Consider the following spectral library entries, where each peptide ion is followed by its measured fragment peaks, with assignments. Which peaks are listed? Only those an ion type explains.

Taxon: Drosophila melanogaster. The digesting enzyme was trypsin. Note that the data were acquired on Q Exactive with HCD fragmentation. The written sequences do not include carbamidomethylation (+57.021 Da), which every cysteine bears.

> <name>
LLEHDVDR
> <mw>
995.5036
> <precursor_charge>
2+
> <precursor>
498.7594
idx	M/Z	I %	Ion
1	110.0717	100.00	immonium H
2	102.0554	30.22	immonium E
3	199.1806	15.70	a2
4	504.2401	15.50	y4
5	175.1195	14.62	y1
6	389.2169	12.65	y3
7	321.1528	8.76	y5(2+)
8	770.3424	7.56	y6
9	641.2969	7.34	y5
Confidence: secure

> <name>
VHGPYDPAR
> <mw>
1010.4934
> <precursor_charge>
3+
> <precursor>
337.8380
idx	M/Z	I %	Ion
1	136.0755	100.00	immonium Y
2	175.1188	93.26	y1
3	343.2080	93.16	y3
4	246.1552	44.34	y2
5	237.1343	40.16	b2
6	172.1076	30.96	y3(2+)
7	110.0716	27.98	immonium H
8	294.1538	21.96	b3
9	158.0922	14.54	y1-NH3
10	155.0818	13.10	int GP
11	458.2349	10.14	y4
Confidence: secure

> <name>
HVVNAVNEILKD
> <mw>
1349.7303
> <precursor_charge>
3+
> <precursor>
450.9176
idx	M/Z	I %	Ion
1	521.2834	100.00	b5
2	110.0717	92.57	immonium H
3	209.1400	87.06	a2
4	237.1348	85.94	b2
5	262.1394	62.90	y2
6	357.1759	53.04	int NEI
7	318.1924	35.06	b3-H2O
8	375.2238	29.03	y3
9	359.1849	28.57	b7-NH3(2+)
10	493.2889	24.84	a5
11	336.2032	23.04	b3
12	102.0556	16.39	immonium E
13	245.1141	12.69	y2-NH3
14	285.1559	7.55	int VNA
15	488.3099	7.39	y4
16	731.3999	7.30	y6
17	620.3525	6.51	b6
Confidence: secure

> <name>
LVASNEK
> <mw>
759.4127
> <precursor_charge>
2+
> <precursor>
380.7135
idx	M/Z	I %	Ion
1	185.1649	100.00	a2
2	147.1128	88.28	y1
3	129.1024	82.86	y1-H2O
4	548.2676	58.69	y5
5	130.0864	55.08	y1-NH3
6	258.1453	35.64	y2-H2O
7	477.2308	26.81	y4
8	276.1554	23.03	y2
9	390.1978	19.93	y3
10	373.1719	15.20	y3-NH3
11	244.0929	14.79	int NE
12	647.3359	14.50	y6
13	213.1597	13.10	b2
14	273.1189	12.12	int ASN
15	202.0824	12.07	int SN
16	530.2577	9.94	y5-H2O
17	226.0821	9.55	int NE-H2O
18	171.1127	8.51	int VA
19	102.0555	8.46	immonium E
20	255.1086	8.05	int ASN-H2O
21	402.1589	7.85	int ASNE
22	216.0985	7.46	int NE-CO
23	460.2039	7.07	y4-NH3
24	331.1244	6.81	int SNE
25	141.0660	6.21	int AS-H2O
26	159.0766	5.92	int AS
27	143.1178	4.67	int VA-CO
Confidence: secure